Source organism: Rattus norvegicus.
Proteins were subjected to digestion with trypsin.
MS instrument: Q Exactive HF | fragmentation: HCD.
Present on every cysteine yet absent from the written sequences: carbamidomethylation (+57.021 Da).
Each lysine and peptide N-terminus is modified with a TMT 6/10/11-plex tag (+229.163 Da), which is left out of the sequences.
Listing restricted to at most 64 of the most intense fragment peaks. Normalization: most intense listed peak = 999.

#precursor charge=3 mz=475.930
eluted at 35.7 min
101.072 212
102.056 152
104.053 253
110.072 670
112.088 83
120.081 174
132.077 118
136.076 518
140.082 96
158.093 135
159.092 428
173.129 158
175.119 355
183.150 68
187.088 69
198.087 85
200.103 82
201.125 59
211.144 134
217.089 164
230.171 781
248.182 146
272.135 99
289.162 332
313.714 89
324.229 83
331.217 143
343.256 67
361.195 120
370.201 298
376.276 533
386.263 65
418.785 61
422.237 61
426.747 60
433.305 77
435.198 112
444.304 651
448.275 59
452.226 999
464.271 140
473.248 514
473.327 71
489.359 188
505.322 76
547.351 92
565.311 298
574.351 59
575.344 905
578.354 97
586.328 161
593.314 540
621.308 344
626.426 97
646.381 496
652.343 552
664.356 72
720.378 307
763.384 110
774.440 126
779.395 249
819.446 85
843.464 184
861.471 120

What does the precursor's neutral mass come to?
Neutral mass = 3 × (m/z − 1.00728) = 1424.768 Da.

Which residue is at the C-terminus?
R = arginine.

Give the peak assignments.
mz,ion
175.119,y1 +R
289.162,y3 +GG
452.226,y4 +Y
565.311,y5 +I
652.343,y6 +S
331.217,b1 +T
444.304,b2 +L
575.344,b3 +M
646.381,b4 +A
774.440,b5 +Q
861.471,b6 +S
158.093,y1-NH3
272.135,y3-NH3
435.198,y4-NH3
843.464,b6-H2O
547.351,a3
173.129,SI-CO internal
200.103,AQ internal
201.125,SI internal
101.072,immonium Q
104.053,immonium M
112.088,immonium R-NH3
136.076,immonium Y
230.171,cleaved tag

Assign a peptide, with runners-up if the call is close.
  TLMAQSIYGGR, probability 0.99

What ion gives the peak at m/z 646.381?
The ion b4 gives the peak at m/z 646.381; it corresponds to the first 4 residues (TLMA), charge 1+.

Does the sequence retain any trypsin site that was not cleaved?
Zero missed sites.

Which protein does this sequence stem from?
Cytoplasmic dynein 1 heavy chain 1 (Dync1h1, P38650), residues 4243 to 4253.